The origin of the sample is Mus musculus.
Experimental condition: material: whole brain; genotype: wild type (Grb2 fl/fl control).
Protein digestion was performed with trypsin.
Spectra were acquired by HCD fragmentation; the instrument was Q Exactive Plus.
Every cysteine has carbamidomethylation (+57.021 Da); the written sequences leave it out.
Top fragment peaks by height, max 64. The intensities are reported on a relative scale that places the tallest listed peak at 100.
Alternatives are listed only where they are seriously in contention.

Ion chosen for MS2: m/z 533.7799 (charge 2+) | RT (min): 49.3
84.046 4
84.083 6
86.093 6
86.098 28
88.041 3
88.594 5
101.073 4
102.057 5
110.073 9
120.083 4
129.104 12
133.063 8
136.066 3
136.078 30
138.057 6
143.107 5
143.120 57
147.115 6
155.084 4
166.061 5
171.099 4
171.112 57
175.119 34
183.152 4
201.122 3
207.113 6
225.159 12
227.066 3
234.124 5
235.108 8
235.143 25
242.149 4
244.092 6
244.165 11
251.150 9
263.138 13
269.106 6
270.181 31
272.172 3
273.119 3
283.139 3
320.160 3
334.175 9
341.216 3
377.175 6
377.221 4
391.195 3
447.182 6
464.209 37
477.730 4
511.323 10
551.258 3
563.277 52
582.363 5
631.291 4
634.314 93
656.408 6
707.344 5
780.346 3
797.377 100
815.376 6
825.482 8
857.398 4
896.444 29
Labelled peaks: 136.078 [Y immonium], 143.120 [a2], 171.112 [b2], 175.119 [y1], 207.113 [internal YA-CO], 235.108 [internal YA], 235.143 [internal VY-CO], 263.138 [internal VY], 270.181 [b3], 273.119 [y2-NH3], 334.175 [internal VYA], 377.175 [y3], 447.182 [y4-NH3], 464.209 [y4], 563.277 [y5], 634.314 [y6], 780.346 [y7-NH3], 797.377 [y7], 896.444 [y8]
Assignment: GIVYAVSSDR
Confidence: high
Molecular formula: C46H75N13O16; Calculated monoisotopic mass: 1065.5455 Da; Precursor mass error: -0.2 ppm; Matched intensity: 69%; Bond coverage: 7 of 9; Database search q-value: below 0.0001; Taxon: Mus musculus